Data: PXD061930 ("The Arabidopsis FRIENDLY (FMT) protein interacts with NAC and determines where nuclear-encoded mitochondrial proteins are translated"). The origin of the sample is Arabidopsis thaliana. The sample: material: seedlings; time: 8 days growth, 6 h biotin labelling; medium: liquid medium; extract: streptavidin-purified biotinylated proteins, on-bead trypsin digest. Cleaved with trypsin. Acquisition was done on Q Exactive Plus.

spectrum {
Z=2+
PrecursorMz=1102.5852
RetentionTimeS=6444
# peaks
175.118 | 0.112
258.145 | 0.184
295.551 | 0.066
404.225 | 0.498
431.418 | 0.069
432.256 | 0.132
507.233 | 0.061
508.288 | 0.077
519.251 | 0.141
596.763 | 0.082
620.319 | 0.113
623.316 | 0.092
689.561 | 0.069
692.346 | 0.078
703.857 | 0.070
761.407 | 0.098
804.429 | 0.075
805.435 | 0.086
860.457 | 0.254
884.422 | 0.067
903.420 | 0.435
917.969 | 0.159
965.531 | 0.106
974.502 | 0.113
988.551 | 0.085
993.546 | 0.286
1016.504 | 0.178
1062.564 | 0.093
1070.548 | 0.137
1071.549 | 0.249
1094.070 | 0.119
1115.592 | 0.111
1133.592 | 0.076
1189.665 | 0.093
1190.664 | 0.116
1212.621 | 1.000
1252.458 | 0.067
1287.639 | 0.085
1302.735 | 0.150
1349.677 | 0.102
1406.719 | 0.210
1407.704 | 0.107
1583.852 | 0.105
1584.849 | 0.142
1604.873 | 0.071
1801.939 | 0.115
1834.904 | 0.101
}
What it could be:
1) SAVLNSLIGHPVLPTGEN[+0.9840]GATR (90%)
Theoretical neutral mass: 2203.1597 Da | Precursor mass error: -1.7 ppm | Explained intensity: 47% | Backbone bonds with an ion: 10 of 21 | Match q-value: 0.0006 | Observed mass: 2203.156 Da | Residues the ladder does not order: S1-V3, L4-N5, S6-I8, P11-V12, P14-E17, G19-T21
Ion assignments: 175.118: y1 | 404.225: y4 | 519.251: y5 | 903.420: y9 | 1016.504: y10 | 1212.621: y12 | 1349.677: y13 | 1406.719: y14 | 703.857: y14(2+) | 860.457: y17(2+) | 258.145: b3 | 1094.070: parent-NH3(2+)